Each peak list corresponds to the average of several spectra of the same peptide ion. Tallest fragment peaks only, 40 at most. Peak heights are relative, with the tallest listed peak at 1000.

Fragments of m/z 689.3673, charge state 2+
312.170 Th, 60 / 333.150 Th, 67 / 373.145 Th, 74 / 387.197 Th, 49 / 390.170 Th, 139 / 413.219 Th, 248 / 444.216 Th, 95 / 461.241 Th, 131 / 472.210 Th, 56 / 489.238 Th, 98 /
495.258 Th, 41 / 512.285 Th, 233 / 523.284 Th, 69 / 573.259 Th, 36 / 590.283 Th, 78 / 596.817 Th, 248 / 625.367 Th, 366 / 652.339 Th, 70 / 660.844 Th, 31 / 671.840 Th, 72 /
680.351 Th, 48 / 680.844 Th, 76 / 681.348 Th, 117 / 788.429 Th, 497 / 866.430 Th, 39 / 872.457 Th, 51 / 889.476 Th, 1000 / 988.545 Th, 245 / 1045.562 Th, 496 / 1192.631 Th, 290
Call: GQFGVTYLVTHR
How sure: 99%
Mods: none
Matched intensity: 95%
Annotated peaks:
y2	312.17
b3	333.15
b4-17	373.15
b4	390.17
y3	413.22
a5	461.24
b5-17	472.21
b5	489.24
y4-17	495.26
y4	512.29
y9^2	523.28
b6-17	573.26
b6	590.28
y10^2	596.82
y5	625.37
y11-17^2	652.34
y11^2	660.84
parent-18^2	680.35
parent-17^2	680.84
parent-17^2 iso1	681.35
y6	788.43
b8	866.43
y7	889.48
y8	988.55
y9	1045.56
y10	1192.63

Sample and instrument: Organism of origin: Zea mays. How were the ions fragmented? By CID.